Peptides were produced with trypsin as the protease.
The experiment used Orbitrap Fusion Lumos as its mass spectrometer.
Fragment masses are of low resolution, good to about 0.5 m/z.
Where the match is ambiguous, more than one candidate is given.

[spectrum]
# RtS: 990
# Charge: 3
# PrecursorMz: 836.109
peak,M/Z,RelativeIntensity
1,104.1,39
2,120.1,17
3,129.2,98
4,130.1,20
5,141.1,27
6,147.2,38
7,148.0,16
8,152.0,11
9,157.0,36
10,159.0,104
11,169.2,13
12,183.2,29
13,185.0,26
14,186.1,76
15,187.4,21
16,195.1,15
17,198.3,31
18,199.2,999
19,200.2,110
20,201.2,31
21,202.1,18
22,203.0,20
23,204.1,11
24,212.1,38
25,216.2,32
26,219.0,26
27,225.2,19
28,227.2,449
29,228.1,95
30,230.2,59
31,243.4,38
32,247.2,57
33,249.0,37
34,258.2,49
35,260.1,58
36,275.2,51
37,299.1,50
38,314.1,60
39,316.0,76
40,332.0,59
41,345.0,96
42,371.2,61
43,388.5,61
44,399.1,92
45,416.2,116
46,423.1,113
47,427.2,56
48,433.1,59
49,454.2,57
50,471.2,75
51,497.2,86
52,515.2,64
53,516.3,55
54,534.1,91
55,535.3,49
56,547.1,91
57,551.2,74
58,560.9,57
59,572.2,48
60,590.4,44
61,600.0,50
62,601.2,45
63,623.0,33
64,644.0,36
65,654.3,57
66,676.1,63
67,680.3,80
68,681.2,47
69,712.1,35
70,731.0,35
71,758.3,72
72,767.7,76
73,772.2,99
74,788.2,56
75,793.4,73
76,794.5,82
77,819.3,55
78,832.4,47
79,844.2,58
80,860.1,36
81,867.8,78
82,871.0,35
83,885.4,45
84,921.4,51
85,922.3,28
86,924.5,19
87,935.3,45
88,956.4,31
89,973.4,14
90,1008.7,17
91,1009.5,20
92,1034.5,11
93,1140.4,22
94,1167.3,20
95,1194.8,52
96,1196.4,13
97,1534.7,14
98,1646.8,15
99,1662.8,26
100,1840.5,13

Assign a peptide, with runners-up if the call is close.
LIANDDMAELLLGESKLEQYLK [secure]

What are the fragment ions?
104.1	Imm-M
129.2	y1-H2O
199.2	a2
212.1	y3^2+
227.2	b2
260.1	y2
423.1	y3
534.1	y4-NH3
551.2	y4
654.3	y11^2+
680.3	y5
844.2	b8
921.4	y7
922.3	y7 M+1
956.4	b9-NH3
973.4	b9
1662.8	y14

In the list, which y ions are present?
y2, y3, y4, y5, y7, y11 and y14.

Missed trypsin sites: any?
Yes; the enzyme missed 1, after K16.

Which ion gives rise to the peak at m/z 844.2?
m/z 844.2: b8, the first 8 residues (LIANDDMA), charge 1+.

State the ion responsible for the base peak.
The ion a2 gives the peak at m/z 199.2; it corresponds to the first 2 residues (LI), charge 1+, minus CO.